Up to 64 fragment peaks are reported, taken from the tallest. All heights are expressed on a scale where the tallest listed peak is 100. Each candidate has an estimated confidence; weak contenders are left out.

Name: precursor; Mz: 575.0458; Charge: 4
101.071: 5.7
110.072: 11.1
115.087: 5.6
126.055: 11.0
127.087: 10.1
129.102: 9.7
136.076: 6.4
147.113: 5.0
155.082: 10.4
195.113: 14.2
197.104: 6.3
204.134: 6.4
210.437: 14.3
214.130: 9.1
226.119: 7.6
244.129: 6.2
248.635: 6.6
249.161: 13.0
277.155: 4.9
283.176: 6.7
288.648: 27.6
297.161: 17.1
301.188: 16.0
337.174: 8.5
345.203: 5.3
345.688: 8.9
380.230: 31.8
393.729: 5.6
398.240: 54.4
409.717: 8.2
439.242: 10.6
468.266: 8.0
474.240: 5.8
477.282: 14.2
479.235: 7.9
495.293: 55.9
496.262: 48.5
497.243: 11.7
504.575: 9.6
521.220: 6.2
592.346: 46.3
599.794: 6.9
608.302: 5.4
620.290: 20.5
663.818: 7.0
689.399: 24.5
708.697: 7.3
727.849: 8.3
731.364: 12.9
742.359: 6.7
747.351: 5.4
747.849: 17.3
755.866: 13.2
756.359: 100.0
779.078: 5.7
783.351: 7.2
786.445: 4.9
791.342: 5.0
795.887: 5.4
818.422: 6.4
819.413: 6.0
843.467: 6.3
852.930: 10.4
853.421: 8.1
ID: GRPQGPPQQ(deam)GGHQQGPPPPPPGK
ID confidence: 0.60
Other candidates: GRPQGPPQ(deam)QGGHQQGPPPPPPGK (prob. 0.35); GRPQGPPQQGGHQ(deam)QGPPPPPPGK (prob. 0.05)
From protein: Salivary acidic proline-rich phosphoprotein 1/2 (PRH1, P02810)
Identified fragments for the leading candidate: y1 147.113, y2 204.134, y3 301.188, y4 398.240, y5 495.293, y6 592.346, y7 689.399, y7++ 345.203, y8 786.445, y8++ 393.729, y9 843.467, y17++ 852.930, b2 214.130, b4 439.242, b5 496.262, b5++ 248.635, b6++ 297.161, b7++ 345.688, b8 818.422, b8++ 409.717, b9++ 474.240, b12++ 599.794, b13++ 663.818, b14++ 727.849, b15++ 756.359, b15+++ 504.575, y1-H2O 129.102, y3-H2O 283.176, y4-H2O 380.230, b2-NH3 197.104, b5-NH3 479.235, b6-NH3++ 288.648, b7-NH3++ 337.174, b15-H2O++ 747.351, b15-NH3++ 747.849, b16-H2O++ 795.887, a5 468.266, int GP-CO 127.087, int GP 155.082, int PP 195.113, int PQ 226.119, imm. Q 101.071, imm. H 110.072

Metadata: The sample analysed here came from Homo sapiens. Conditions of this sample: material: stimulated saliva; extract: LysC and trypsin digest; method: nano-LC C18 reversed phase, Q Exactive HF, top12 DDA HCD. The proteins had been digested by trypsin. Acquired with HCD fragmentation.